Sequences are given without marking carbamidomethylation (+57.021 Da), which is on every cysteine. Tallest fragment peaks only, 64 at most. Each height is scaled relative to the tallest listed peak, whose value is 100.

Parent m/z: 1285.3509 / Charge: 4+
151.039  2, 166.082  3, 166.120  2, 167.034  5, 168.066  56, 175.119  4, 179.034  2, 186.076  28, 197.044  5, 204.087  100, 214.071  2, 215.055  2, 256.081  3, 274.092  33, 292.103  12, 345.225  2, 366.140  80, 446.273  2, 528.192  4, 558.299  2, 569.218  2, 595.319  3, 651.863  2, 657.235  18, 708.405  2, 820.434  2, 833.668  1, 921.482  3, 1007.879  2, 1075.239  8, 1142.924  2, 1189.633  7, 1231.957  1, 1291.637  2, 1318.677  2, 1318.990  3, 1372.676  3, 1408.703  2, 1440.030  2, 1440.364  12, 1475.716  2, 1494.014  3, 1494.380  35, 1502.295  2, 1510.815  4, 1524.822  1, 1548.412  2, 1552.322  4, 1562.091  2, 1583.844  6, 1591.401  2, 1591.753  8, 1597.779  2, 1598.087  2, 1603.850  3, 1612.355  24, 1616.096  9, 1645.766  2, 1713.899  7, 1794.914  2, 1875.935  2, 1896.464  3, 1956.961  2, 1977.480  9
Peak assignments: no assignments
Candidate sequences: unassigned

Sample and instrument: The sample: material: plasma. Proteins were proteolysed with trypsin. Fragmentation used: HCD.